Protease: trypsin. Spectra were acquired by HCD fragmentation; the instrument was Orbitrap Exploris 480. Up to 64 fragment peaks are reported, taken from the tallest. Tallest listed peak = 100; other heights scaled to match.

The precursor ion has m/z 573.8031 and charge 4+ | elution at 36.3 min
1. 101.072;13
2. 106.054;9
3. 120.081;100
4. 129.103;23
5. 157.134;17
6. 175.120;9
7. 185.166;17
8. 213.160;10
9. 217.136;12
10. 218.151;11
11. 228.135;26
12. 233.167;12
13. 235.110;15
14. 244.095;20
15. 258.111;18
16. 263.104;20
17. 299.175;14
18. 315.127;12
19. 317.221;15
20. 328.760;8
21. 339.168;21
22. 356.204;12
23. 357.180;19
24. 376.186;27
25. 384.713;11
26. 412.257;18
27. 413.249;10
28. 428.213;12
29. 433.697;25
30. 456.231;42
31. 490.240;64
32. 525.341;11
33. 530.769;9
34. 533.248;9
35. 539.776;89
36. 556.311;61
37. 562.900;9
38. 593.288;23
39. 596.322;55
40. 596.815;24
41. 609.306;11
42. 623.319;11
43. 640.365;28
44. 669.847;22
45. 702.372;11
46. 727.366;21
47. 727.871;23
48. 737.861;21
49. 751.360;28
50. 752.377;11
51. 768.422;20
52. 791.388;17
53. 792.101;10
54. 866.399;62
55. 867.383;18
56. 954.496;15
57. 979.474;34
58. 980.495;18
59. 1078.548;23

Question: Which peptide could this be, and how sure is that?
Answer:
1. VQALLDAGADFLVLDSAHGHSR | 99%

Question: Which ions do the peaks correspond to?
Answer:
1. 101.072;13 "imm. Q"
2. 106.054;9 "?"
3. 120.081;100 "imm. F"
4. 129.103;23 "?"
5. 157.134;17 "?"
6. 175.120;9 "y1"
7. 185.166;17 "int(LV-CO)"
8. 213.160;10 "int(LV)"
9. 217.136;12 "?"
10. 218.151;11 "?"
11. 228.135;26 "b2"
12. 233.167;12 "?"
13. 235.110;15 "int(DF-CO)"
14. 244.095;20 "int(DAG)"
15. 258.111;18 "?"
16. 263.104;20 "int(DF)"
17. 299.175;14 "b3"
18. 315.127;12 "?"
19. 317.221;15 "?"
20. 328.760;8 "?"
21. 339.168;21 "?"
22. 356.204;12 "?"
23. 357.180;19 "int(LDAG)"
24. 376.186;27 "y7 2+"
25. 384.713;11 "?"
26. 412.257;18 "b4"
27. 413.249;10 "?"
28. 428.213;12 "?"
29. 433.697;25 "y8 2+"
30. 456.231;42 "y4"
31. 490.240;64 "y9 2+"
32. 525.341;11 "b5"
33. 530.769;9 "y10-H2O 2+"
34. 533.248;9 "?"
35. 539.776;89 "y10 2+"
36. 556.311;61 "?"
37. 562.900;9 "?"
38. 593.288;23 "y5"
39. 596.322;55 "y11 2+"
40. 596.815;24 "?"
41. 609.306;11 "?"
42. 623.319;11 "?"
43. 640.365;28 "b6"
44. 669.847;22 "y12 2+"
45. 702.372;11 "?"
46. 727.366;21 "y13 2+"
47. 727.871;23 "y13 2+ iso1"
48. 737.861;21 "?"
49. 751.360;28 "y7"
50. 752.377;11 "?"
51. 768.422;20 "b8"
52. 791.388;17 "y15 2+"
53. 792.101;10 "?"
54. 866.399;62 "y8"
55. 867.383;18 "?"
56. 954.496;15 "b10"
57. 979.474;34 "y9"
58. 980.495;18 "?"
59. 1078.548;23 "y10"

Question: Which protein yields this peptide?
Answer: Inosine-5'-monophosphate dehydrogenase (guaB, A0A4P6HQZ5, Solidesulfovibrio carbinolicus), residues 232 to 253.

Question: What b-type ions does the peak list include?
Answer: b2, b3, b4, b5, b6, b8 and b10.

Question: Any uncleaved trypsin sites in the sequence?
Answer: No missed cleavages.